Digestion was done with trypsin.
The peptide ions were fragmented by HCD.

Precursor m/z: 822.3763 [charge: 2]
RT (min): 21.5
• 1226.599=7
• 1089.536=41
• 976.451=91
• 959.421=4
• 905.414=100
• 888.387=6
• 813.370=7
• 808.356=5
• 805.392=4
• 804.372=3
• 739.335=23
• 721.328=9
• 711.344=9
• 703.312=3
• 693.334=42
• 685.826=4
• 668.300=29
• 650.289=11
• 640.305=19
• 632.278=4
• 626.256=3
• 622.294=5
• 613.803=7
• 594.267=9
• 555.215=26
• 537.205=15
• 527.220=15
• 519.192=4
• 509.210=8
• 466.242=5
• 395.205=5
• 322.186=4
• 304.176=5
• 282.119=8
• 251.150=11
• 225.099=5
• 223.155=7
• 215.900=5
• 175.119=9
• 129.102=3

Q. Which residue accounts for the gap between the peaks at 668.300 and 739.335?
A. Gap 71.035: alanine (A), residue mass 71.037.

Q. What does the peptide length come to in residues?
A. Its length is 16 residues.

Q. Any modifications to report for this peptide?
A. None to report.

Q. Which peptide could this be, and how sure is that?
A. GTDGSHLAPDVSMNSR [almost certain, 99%]

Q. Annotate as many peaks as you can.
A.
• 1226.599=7 y11
• 1089.536=41 y10
• 976.451=91 y9
• 959.421=4 y9-NH3
• 905.414=100 y8
• 888.387=6 y8-NH3
• 813.370=7 prec-H2O++
• 808.356=5 y7
• 805.392=4 ?
• 804.372=3 ?
• 739.335=23 b8
• 721.328=9 b8-H2O
• 711.344=9 a8
• 703.312=3 ?
• 693.334=42 y6
• 685.826=4 y13++
• 668.300=29 b7
• 650.289=11 b7-H2O
• 640.305=19 a7
• 632.278=4 ?
• 626.256=3 ?
• 622.294=5 ?
• 613.803=7 y11++
• 594.267=9 y5
• 555.215=26 b6
• 537.205=15 b6-H2O
• 527.220=15 a6
• 519.192=4 ?
• 509.210=8 ?
• 466.242=5 ?
• 395.205=5 internal GSHL
• 322.186=4 internal HLA
• 304.176=5 ?
• 282.119=8 internal GSH
• 251.150=11 internal HL
• 225.099=5 internal SH
• 223.155=7 internal HL-CO
• 215.900=5 ?
• 175.119=9 y1
• 129.102=3 ?